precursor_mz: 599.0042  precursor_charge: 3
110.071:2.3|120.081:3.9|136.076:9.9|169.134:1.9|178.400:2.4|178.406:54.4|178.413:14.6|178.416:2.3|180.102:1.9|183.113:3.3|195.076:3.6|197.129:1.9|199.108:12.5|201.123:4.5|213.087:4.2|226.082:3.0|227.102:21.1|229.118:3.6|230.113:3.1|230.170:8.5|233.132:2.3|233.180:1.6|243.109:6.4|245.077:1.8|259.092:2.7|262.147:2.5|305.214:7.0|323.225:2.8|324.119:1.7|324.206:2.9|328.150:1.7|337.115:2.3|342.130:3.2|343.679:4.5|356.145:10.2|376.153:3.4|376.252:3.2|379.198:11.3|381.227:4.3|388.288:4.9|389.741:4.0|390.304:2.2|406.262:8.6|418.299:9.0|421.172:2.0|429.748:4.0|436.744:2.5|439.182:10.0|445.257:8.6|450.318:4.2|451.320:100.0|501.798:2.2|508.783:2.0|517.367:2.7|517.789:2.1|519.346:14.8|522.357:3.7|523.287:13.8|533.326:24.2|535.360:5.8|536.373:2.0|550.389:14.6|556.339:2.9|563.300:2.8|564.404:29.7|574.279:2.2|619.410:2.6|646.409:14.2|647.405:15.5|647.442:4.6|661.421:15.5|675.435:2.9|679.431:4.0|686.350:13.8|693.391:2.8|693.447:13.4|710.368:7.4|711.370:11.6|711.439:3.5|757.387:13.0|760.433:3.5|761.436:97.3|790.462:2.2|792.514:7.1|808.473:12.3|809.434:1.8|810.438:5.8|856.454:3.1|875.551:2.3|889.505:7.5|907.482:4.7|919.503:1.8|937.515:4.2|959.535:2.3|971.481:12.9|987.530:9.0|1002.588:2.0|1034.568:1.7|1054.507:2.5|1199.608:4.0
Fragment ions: y1 +K[+304.2071] 451.320, y2 +L 564.404, y3 +M[+15.9949] 711.439, b1 +[+304.2071]-A 376.252, b2 +M[+15.9949] 523.287, b3 +Y 686.350, b4 +A 757.387, b5 +V 856.454, b6 +D 971.481, y3-64 647.442, y5-64 875.551, b4-64 693.391, b6-64 907.482, internal DLM[+15.9949] 376.153, imm(Y) 136.076, cleaved tag 305.214
Leading candidate: [+304.2071]-AM[+15.9949]YAVDLM[+15.9949]LK[+304.2071] - 0.99
PTMs: a TMTpro tag on the N-terminus, oxidation on M2, oxidation on M8 and a TMTpro tag on K10
Calculated mass: 1793.9917 Da
Explained intensity: 27%
Bond coverage: 9 of 9
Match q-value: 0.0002
Organism: Homo sapiens

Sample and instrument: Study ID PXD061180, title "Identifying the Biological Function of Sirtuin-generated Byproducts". The sample originates from Homo sapiens. Conditions of this sample: strain: HCT116; material: cell lysate; extract: soluble fraction after 48-58 °C heat gradient; multiplexed treatments: water control, O-acetyl-ADP-ribose, ADP-ribose, nicotinamide, NAD, AMP (1 mM each). The proteins had been digested by trypsin. The fragmentation method was HCD, and the measurements were made on Orbitrap Fusion Lumos.